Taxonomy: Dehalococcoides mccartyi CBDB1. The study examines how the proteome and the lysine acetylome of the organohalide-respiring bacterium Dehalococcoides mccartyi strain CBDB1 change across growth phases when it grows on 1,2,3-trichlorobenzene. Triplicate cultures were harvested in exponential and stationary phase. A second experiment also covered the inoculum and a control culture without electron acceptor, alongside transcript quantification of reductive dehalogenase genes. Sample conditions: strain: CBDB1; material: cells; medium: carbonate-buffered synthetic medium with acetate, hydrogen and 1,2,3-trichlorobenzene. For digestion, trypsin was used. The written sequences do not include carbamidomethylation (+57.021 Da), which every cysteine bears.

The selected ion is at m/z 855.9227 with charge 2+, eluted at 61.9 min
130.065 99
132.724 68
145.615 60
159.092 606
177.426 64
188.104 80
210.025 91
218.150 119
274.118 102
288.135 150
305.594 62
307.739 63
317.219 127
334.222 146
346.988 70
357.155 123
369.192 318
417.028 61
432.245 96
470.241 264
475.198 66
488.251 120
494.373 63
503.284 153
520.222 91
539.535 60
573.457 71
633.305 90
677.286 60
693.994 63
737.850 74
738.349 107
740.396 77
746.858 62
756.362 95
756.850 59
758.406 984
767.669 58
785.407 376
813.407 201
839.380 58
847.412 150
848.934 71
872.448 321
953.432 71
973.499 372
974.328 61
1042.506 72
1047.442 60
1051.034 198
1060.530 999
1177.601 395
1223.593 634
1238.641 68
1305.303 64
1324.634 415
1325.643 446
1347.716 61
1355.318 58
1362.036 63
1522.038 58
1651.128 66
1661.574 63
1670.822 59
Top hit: LSWTYSTNPSAADVAK (confidence 99%)
PTMs: none
Elemental formula: C76H115N19O26
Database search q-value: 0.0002
From protein: Formate dehydrogenase, major subunit (fdnG, A0A916KLL6)
Precursor neutral mass: 1709.831 Da
Assignments:
218.15	y2
317.22	y3
432.25	y4
503.28	y5
758.41	y8
872.45	y9
973.50	y10
1060.53	y11
1223.59	y12
1324.63	y13
488.25	b4
738.35	b6
953.43	b8
740.40	y8-H2O
1042.51	y11-H2O
746.86	y14-H2O 2+
369.19	b3-H2O
470.24	b4-H2O
633.31	b5-H2O
847.41	prec-NH3 2+
274.12	int. SW
288.14	int. WT
159.09	immonium W
1325.64	y13 13C